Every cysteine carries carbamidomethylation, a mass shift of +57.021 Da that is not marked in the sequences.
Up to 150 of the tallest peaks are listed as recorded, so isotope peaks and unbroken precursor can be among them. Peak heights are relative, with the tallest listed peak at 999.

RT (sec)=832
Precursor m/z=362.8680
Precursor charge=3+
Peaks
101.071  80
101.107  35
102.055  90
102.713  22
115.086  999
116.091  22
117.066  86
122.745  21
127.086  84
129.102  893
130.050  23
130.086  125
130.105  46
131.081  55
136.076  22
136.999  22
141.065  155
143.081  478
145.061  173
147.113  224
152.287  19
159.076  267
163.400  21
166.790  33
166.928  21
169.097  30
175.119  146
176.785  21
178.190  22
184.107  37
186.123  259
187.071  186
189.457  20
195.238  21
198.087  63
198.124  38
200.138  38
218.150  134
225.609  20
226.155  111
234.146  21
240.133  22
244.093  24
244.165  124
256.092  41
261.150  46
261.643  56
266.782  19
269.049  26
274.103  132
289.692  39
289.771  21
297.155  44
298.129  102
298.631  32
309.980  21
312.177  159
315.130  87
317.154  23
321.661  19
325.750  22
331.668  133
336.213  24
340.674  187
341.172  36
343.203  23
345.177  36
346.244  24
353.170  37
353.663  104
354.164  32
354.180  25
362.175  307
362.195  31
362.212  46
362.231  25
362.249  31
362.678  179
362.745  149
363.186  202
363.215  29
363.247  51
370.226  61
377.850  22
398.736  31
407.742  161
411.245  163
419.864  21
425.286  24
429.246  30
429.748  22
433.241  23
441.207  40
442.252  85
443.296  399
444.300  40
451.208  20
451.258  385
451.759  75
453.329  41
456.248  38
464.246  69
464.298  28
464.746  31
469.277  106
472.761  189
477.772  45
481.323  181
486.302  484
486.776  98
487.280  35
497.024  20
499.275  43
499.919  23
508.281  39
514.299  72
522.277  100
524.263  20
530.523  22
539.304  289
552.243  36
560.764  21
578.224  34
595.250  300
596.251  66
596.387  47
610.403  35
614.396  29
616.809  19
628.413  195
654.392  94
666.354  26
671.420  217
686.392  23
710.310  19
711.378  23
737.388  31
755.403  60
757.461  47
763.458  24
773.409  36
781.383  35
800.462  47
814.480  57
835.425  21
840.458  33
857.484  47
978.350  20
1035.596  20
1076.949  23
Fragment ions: 147.113 y1 +K; 218.150 y2 +A; 346.244 y3 +K; 443.296 y4 +P; 628.413 y6 +GK; 757.461 y7 +E; 814.480 y8 +G; 407.742 y8(2+); 451.258 y9(2+) +S; 486.776 y10(2+) +A; 129.102 y1-H2O; 130.086 y1-NH3; 200.138 y2-H2O; 425.286 y4-H2O; 370.226 y7-H2O(2+); 398.736 y8-H2O(2+); 442.252 y9-H2O(2+); 477.772 y10-H2O(2+); 101.107 imm K; 102.055 imm E; 130.105 y1-H2O 13C; 444.300 y4 13C; 451.759 y9(2+) 13C; 487.280 y10(2+) 13C
Candidate: [Carbamyl]-AASGEGKPKAK [fairly high]; alternatively AASGEGK[Carbamyl]PKAK [very low]
Mods: carbamylation on the N-terminus
Elemental formula: C45H79N15O16
Monoisotopic mass: 1085.5829 Da
Bonds covered: 9 of 10
Measured neutral mass: 1085.582 Da
Residues the ladder does not order: G6-K7

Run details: organism=Homo sapiens. Conditions of this sample: clinical group: histologically normal; time: adult; material: CD4+ T cells; extract: SDS-PAGE gel protein fractionation; method: gel fractionation, LTQ Orbitrap Velos; fraction: 09. The sample was digested using trypsin. Fragmentation | HCD.